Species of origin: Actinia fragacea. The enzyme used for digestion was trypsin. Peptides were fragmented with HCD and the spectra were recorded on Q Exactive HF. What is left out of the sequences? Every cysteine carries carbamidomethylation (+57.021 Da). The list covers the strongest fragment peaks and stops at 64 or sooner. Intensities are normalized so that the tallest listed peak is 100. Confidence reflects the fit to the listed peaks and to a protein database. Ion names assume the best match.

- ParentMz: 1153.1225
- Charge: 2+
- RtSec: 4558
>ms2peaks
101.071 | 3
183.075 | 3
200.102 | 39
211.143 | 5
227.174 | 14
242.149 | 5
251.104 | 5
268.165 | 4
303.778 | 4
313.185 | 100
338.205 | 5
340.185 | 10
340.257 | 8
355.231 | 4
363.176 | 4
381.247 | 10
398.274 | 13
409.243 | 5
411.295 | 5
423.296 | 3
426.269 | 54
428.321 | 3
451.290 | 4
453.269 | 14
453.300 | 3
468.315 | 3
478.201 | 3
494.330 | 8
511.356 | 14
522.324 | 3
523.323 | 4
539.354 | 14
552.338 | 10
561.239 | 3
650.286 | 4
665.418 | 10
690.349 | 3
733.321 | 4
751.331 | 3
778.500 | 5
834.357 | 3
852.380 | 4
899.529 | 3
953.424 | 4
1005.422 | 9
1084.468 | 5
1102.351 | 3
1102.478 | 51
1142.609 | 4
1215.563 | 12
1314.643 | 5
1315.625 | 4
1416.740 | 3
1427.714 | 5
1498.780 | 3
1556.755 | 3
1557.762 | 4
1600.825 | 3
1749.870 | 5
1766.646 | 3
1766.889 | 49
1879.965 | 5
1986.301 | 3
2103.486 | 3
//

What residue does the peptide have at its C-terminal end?
Residue: methionine (M).

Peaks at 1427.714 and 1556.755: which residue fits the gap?
Observed 129.041, residue mass 129.043, matched to glutamate (E).

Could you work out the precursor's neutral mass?
Take the m/z, subtract 1.00728, multiply what remains by 2, and you get 2304.230 Da.

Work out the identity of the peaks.
251.104 [y(2)] | 1005.422 [y(9)] | 1102.478 [y(10)] | 1215.563 [y(11)] | 1427.714 [y(13)] | 1556.755 [y(14)] | 1766.889 [y(16)] | 1879.965 [y(17)] | 200.102 [b(2)] | 313.185 [b(3)] | 426.269 [b(4)] | 539.354 [b(5)] | 1084.468 [y(10)-H2O] | 1749.870 [y(16)-NH3] | 183.075 [b(2)-NH3] | 409.243 [b(4)-NH3] | 522.324 [b(5)-NH3] | 398.274 [a(4)] | 511.356 [a(5)] | 211.143 [int. LP] | 227.174 [int. LL] | 242.149 [int. QL] | 340.185 [int. PLE] | 340.257 [int. LLL] | 355.231 [int. QLL] | 363.176 [int. PHQ] | 423.296 [int. IVLP] | 453.269 [int. LPLE] | 468.315 [int. QLLL] | 478.201 [int. PHQD] | 552.338 [int. PLEIV] | 650.286 [int. PHQDTA] | 665.418 [int. PLEIVL] | 101.071 [imm. Q] | 1557.762 [y(14) 13C]

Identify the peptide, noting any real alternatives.
AQLLLPLEIVLPHQDTATTTM - 99%